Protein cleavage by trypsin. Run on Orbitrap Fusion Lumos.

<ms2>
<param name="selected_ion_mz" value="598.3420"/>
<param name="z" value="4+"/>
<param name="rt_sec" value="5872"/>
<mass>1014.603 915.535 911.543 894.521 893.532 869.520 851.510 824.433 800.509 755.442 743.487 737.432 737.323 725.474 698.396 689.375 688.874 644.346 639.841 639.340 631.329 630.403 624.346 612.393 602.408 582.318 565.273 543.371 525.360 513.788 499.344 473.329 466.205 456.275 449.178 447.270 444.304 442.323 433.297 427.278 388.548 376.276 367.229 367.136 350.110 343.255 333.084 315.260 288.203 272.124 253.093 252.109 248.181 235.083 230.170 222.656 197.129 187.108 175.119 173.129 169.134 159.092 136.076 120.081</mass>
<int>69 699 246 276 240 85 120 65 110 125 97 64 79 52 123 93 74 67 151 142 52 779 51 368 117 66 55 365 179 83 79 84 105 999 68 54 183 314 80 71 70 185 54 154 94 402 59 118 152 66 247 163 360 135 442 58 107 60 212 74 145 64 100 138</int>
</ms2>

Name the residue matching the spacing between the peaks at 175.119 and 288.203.
Peak-to-peak difference 113.084; matches leucine or isoleucine (L/I), residue mass 113.084.

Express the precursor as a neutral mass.
2389.339 Da; that is (m/z − 1.00728) times 4.

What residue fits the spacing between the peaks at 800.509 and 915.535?
Gap of 115.026 observed, consistent with residue mass 115.027 for aspartate (D).

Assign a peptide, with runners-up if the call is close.
(+229.16)-LVTSIGDVVNHDPVVGDRLR
Conf.: 99%
Competing matches: none

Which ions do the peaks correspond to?
- 175.119: y1 +R
- 288.203: y2 +L
- 444.304: y3 +R
- 222.656: y3^2
- 911.543: y8
- 456.275: y8^2
- 513.788: y9^2 +D
- 582.318: y10^2 +H
- 388.548: y10^3
- 639.340: y11^2 +N
- 688.874: y12^2 +V
- 824.433: y15^2 +GDV
- 343.255: b1 +(+229.16)-L
- 442.323: b2 +V
- 543.371: b3 +T
- 630.403: b4 +S
- 743.487: b5 +I
- 800.509: b6 +G
- 915.535: b7 +D
- 1014.603: b8 +V
- 427.278: y3-NH3
- 698.396: y6-NH3
- 893.532: y8-H2O
- 894.521: y8-NH3
- 447.270: y8-H2O^2
- 525.360: b3-H2O
- 612.393: b4-H2O
- 725.474: b5-H2O
- 315.260: a1
- 602.408: a4
- 169.134: int PV-CO
- 197.129: int PV
- 252.109: int NH
- 253.093: int HD
- 272.124: int GDV
- 367.136: int NHD
- 466.205: int VNHD
- 624.346: int PVVGDR
- 230.170: cleaved tag
- 639.841: y11^2 13C
- 689.375: y12^2 13C